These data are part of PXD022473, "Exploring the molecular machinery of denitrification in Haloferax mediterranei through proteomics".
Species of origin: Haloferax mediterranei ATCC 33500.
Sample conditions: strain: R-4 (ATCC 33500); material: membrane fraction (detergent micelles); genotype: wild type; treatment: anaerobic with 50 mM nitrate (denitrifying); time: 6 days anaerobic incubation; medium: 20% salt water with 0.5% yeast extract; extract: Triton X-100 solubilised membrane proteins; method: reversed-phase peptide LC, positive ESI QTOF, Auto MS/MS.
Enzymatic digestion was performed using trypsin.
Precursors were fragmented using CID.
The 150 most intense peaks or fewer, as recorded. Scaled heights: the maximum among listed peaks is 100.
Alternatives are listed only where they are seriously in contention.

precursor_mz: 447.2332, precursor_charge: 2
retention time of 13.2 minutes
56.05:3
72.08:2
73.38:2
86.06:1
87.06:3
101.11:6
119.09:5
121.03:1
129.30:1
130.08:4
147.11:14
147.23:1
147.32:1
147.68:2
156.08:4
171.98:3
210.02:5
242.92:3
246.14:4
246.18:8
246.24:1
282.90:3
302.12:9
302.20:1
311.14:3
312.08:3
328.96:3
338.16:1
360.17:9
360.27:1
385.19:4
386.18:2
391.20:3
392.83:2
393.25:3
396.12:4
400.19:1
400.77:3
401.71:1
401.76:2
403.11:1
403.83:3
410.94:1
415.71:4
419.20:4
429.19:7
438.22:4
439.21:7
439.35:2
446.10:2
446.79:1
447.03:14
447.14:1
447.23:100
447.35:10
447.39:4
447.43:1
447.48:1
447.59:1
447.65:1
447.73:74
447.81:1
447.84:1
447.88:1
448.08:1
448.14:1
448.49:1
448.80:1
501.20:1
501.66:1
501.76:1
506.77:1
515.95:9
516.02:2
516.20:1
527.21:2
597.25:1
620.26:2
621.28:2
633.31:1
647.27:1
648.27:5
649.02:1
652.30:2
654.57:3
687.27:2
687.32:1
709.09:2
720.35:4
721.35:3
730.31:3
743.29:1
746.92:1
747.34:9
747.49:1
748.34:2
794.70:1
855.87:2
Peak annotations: y1 at 147.11, y2 at 246.18, y3 at 393.25, b3 at 386.18, b4 at 501.20, b5 at 648.27, b6 at 747.34, y1-NH3 at 130.08, b6-NH3 at 730.31, a1 at 87.06, prec-H2O++ at 438.22, Imm-K at 101.11, b6 isotope at 748.34
Candidate: NDRDFVK 85%; another sequence or form 15%
Formula: C38H60N12O13; Calculated monoisotopic mass: 892.4403 Da; Mass error: +12.9 ppm; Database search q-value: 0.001; Neutral mass: 892.452 Da